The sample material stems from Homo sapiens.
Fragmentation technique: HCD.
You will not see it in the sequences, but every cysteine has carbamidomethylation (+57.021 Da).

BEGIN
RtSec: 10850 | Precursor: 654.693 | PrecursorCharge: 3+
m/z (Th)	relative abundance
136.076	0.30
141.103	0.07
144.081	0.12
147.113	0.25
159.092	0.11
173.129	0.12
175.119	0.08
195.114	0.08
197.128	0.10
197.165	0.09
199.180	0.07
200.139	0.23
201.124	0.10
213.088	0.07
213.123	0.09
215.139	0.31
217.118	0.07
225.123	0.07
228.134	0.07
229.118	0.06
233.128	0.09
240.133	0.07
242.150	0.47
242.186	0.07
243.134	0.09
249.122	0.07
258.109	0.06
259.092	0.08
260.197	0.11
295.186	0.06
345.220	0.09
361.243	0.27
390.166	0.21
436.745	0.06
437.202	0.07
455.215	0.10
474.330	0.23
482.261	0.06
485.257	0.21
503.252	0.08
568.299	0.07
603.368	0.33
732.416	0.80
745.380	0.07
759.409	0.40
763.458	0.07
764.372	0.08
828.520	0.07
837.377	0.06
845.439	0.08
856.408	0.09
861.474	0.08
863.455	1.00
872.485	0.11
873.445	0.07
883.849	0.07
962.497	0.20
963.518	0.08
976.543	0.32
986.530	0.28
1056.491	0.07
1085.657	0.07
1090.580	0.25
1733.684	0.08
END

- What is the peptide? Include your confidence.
  LQKPYEINLMEELTLK
Confidence: 99%

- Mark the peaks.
  m/z 136.076: immonium Y
m/z 147.113: y1
m/z 197.128: internal-LT-H2O
m/z 200.139: internal-IN-CO
m/z 215.139: internal-LT
m/z 225.123: b2-NH3
m/z 228.134: internal-IN
m/z 242.150: b2
m/z 242.186: y2-H2O
m/z 243.134: internal-EI
m/z 259.092: internal-EE
m/z 260.197: y2
m/z 361.243: y3
m/z 390.166: internal-PYE
m/z 436.745: b7²⁺
m/z 474.330: y4
m/z 485.257: b8-NH3²⁺
m/z 503.252: internal-PYEI
m/z 603.368: y5
m/z 732.416: y6
m/z 759.409: b6
m/z 845.439: y7-H2O
m/z 863.455: y7
m/z 872.485: b7
m/z 976.543: y8
m/z 986.530: b8
m/z 1090.580: y9